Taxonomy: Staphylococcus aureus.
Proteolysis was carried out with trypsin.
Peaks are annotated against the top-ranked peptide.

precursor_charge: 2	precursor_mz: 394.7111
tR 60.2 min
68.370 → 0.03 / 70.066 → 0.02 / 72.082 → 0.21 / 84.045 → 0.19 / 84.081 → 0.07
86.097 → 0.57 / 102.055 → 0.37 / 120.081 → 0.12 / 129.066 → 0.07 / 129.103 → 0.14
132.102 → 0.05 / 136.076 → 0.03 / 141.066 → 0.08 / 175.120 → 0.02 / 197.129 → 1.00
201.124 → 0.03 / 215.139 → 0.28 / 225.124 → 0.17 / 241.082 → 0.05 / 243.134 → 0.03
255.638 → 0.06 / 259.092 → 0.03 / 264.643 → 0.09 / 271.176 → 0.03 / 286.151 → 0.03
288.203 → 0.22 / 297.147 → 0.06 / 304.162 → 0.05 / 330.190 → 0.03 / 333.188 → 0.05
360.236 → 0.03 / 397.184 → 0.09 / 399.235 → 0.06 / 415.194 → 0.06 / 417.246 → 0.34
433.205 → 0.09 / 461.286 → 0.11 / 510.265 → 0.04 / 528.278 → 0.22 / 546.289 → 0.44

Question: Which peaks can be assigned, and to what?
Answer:
417.25,y4
546.29,y5 +E
330.19,y6²⁺ +I
243.13,b2 +[Acetyl]-SI
129.10,y1-H2O
399.24,y4-H2O
528.28,y5-H2O
264.64,y5-H2O²⁺
225.12,b2-H2O
510.27,b5-H2O
102.06,a1
215.14,a2
72.08,immonium V
84.05,immonium E-H2O
84.08,immonium K-NH3
86.10,immonium L/I

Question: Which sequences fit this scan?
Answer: [Acetyl]-SIEVGNK, fairly confident

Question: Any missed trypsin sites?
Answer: No site was missed.

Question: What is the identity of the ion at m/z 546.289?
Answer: The m/z 546.289 peak is y5, meaning the last 5 residues (EVGNK), charge 1+.

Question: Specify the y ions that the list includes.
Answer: y4, y5 and y6.

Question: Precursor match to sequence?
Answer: A theoretical m/z of 394.7111 puts the error at +0.1 ppm.